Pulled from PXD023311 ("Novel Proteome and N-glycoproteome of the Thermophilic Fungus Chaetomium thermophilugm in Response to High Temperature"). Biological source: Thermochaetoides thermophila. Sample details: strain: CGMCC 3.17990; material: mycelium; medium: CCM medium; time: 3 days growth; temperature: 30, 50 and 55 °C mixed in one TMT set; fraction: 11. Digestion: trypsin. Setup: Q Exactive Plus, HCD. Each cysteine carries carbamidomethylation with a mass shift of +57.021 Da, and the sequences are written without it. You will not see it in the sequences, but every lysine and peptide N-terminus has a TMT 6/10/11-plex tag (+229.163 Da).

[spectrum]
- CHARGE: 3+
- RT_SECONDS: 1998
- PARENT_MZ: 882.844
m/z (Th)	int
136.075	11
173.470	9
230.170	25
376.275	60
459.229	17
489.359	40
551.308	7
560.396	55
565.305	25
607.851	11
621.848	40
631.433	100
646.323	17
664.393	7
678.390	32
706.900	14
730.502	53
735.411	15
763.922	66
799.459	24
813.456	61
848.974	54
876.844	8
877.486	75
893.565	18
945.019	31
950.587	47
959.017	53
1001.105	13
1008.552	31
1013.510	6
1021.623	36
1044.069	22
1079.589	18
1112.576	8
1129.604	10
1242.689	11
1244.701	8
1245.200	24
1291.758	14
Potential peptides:
- TEADRDLVIIGGGVAGYVAAIK: high, 99%
Theoretical neutral mass: 2645.5158 Da
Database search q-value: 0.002
From protein: Dihydrolipoamide dehydrogenase (CTHT_0048590, G0SB20)
Taxon: Chaetomium thermophilum
Termini: one end was not made by the enzyme
Residues whose order the peaks leave open: T1-D4, R5-D6, L7-V8
Fragment annotation: 136.075 imm(Y), 230.170 cleaved tag, 376.275 y(1), 459.229 b(6) 2+, 489.359 y(2), 560.396 y(3), 565.305 b(8) 2+, 621.848 b(9) 2+, 631.433 y(4), 646.323 b(4), 678.390 b(10) 2+, 706.900 b(11) 2+, 730.502 y(5), 735.411 b(12) 2+, 763.922 b(13) 2+, 813.456 b(14) 2+, 848.974 b(15) 2+, 876.844 precursor-H2O 3+, 877.486 b(16) 2+, 893.565 y(6), 950.587 y(7), 959.017 b(17) 2+, 1001.105 y(18) 2+, 1008.552 b(18) 2+, 1013.510 b(7)-NH3, 1021.623 y(8), 1044.069 b(19) 2+, 1079.589 b(20) 2+, 1112.576 b(8)-NH3, 1129.604 b(8), 1242.689 b(9), 1291.758 y(12)